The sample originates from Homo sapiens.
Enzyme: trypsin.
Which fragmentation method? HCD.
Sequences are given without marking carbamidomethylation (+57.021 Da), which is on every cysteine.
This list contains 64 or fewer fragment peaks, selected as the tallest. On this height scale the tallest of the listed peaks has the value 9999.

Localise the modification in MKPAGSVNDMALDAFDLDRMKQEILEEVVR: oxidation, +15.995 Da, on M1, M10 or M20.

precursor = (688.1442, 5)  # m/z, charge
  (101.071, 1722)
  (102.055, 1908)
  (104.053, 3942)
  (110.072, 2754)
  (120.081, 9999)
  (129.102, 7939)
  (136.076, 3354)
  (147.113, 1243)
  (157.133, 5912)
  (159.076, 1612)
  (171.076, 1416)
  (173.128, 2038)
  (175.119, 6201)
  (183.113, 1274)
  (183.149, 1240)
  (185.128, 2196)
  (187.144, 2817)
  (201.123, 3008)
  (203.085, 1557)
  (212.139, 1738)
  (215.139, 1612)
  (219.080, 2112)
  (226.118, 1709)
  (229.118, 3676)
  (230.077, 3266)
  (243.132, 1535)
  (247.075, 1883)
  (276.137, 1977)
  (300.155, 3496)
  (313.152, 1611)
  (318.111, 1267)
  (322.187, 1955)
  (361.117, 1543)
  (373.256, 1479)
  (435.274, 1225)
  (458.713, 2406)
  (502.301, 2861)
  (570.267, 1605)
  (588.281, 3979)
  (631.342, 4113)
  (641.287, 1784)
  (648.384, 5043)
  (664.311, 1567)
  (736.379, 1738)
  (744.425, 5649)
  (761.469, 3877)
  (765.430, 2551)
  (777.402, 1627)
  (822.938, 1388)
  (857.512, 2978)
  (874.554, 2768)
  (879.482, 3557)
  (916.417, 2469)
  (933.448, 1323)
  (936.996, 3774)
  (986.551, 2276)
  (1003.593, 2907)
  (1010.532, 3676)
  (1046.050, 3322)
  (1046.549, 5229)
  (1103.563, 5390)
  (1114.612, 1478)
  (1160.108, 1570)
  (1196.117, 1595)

With the modification at M1, the peptide reads M(+15.99)KPAGSVNDMALDAFDLDRMKQEILEEVVR. The observation of b9²⁺ at 458.713, b6 at 588.281 and b9 at 916.417 is consistent with M1 and inconsistent with M10. Fits M1, not M20: b6 at 588.281, y15²⁺ at 936.996 and y18²⁺ at 1103.563.

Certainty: 0.99
Fragment assignments:
- imm(Q), 101.071
- imm(E), 102.055
- imm(M), 104.053
- imm(F), 120.081
- int(AL-CO), 157.133
- y1, 175.119
- int(AL), 185.128
- int(LD-CO), 201.123
- int(MA), 203.085
- b2-CH4SO, 212.139
- int(EI-CO), 215.139
- int(DM-CO), 219.080
- int(PAG), 226.118
- int(LD), 229.118
- int(ND), 230.077
- int(EI), 243.132
- int(DM), 247.075
- b2, 276.137
- int(ALD), 300.155
- int(PAGS), 313.152
- int(DMA), 318.111
- int(NDM), 361.117
- y3, 373.256
- b9²⁺, 458.713
- y4, 502.301
- b6-H2O, 570.267
- b6, 588.281
- y5, 631.342
- y6, 744.425
- y12²⁺, 765.430
- y13²⁺, 822.938
- y7, 857.512
- y14²⁺, 879.482
- b9, 916.417
- y15²⁺, 936.996
- y8, 986.551
- y16²⁺, 1010.532
- y17²⁺, 1046.050
- y17²⁺ 13C, 1046.549
- y18²⁺, 1103.563
- y9, 1114.612
- y19²⁺, 1160.108